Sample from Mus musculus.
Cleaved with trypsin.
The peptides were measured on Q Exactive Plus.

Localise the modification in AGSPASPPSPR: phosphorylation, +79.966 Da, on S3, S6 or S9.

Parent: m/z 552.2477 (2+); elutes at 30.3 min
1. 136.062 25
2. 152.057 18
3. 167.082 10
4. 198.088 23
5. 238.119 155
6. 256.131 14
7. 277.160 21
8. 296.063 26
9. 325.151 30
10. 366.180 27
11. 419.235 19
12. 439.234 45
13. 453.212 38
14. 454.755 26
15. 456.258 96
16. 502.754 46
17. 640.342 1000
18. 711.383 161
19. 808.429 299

Looking at y6 at 640.342, y7 at 711.383 and y8 at 808.429, the match is with S3, not with S6. y6 at 640.342, y7 at 711.383 and y8 at 808.429 can be matched with the modification on S3, but not with it on S9. site: S3 | peptide: AGS[Phospho]PASPPSPR.

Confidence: 99%
Fragment assignments: [(198.088, "b3-H3PO4"), (238.119, "PAS-H2O internal"), (256.131, "PAS internal"), (277.160, "y5++"), (296.063, "b3"), (366.180, "b5-H3PO4"), (439.234, "y4-NH3"), (453.212, "b6-H3PO4"), (456.258, "y4"), (640.342, "y6"), (711.383, "y7"), (808.429, "y8")]